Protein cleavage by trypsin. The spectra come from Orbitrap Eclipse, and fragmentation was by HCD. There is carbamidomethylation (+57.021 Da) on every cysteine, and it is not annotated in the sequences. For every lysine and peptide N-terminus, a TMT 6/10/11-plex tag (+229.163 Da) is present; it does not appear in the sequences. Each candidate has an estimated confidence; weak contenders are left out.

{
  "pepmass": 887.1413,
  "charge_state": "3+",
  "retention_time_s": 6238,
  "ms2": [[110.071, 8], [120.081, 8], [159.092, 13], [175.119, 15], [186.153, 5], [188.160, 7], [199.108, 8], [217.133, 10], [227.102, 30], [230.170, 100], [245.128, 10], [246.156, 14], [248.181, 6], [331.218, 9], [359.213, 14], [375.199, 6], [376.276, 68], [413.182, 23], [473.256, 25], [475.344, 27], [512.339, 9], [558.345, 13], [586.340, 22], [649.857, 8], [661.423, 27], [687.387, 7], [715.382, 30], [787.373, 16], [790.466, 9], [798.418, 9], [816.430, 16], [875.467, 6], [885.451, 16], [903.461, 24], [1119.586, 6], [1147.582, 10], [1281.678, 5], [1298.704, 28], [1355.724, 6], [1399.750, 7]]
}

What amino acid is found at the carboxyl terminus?
Arginine, R.

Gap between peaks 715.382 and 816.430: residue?
The two peaks differ by 101.048; this matches threonine (T), residue mass 101.048.

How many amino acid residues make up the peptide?
19 residues long.

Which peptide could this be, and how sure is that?
ENLETSPFITPGKPWEEAR (99%)

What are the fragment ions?
y1 at 175.119, y2 at 246.156, y3 at 375.199, y6 at 787.373, y9 at 1298.704, y9++ at 649.857, y10 at 1399.750, b1 at 359.213, b2 at 473.256, b3 at 586.340, b4 at 715.382, b5 at 816.430, b6 at 903.461, b8 at 1147.582, y9-NH3 at 1281.678, b5-H2O at 798.418, b6-H2O at 885.451, a1 at 331.218, a3 at 558.345, a4 at 687.387, a6 at 875.467, a8 at 1119.586, internal-TP at 199.108, internal-PF-CO at 217.133, internal-PF at 245.128, internal-PWE at 413.182, internal-PGK at 512.339, Imm-F at 120.081, Imm-W at 159.092, whole tag at 230.170

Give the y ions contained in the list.
y1, y2, y3, y6, y9 and y10.

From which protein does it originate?
Rho GTPase-activating protein 35 (Arhgap35, Q91YM2), residues 438 to 456.

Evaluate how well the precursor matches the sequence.
The error is -1.4 ppm relative to the theoretical m/z of 887.1426.